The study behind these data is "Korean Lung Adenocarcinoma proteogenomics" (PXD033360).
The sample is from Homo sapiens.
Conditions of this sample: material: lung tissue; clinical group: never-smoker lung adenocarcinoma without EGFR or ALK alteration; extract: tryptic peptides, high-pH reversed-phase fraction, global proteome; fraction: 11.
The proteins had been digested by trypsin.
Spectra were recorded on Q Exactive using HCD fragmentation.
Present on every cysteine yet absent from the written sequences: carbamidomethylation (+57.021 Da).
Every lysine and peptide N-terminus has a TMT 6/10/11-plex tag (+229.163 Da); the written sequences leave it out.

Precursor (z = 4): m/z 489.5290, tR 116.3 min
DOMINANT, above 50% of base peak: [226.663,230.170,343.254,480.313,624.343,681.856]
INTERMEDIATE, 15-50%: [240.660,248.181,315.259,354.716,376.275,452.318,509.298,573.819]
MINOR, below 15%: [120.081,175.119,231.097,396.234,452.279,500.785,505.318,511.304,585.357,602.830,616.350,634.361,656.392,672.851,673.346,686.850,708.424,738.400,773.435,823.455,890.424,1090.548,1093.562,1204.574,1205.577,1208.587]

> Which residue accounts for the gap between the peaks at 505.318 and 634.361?
Delta = 129.043; match: glutamate (E) (residue mass 129.043).

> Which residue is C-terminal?
Lysine, symbol K.

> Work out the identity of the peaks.
  376.275 y1 +K
  505.318 y2 +E
  634.361 y3 +E
  452.279 y5^2+ +LR
  509.298 y6^2+ +N
  573.819 y7^2+ +E
  624.343 y8^2+ +T
  681.856 y9^2+ +D
  738.400 y10^2+ +I
  343.254 b1 +L
  480.313 b2 +H
  240.660 b2^2+
  708.424 b4 +ID
  354.716 b4^2+
  616.350 y3-H2O
  773.435 y4-NH3
  500.785 y6-NH3^2+
  672.851 y9-H2O^2+
  673.346 y9-NH3^2+
  396.234 b5-H2O^2+
  315.259 a1
  452.318 a2
  231.097 internal TE
  230.170 tag ion

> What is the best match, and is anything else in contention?
LHIDTENLREEK
P(correct): 0.99

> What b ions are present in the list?
b1, b2 and b4.

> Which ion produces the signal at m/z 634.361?
The signal at m/z 634.361 is annotated y3: the last 3 residues (EEK), charge 1+.

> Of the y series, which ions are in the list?
y1, y2, y3, y5, y6, y7, y8, y9 and y10.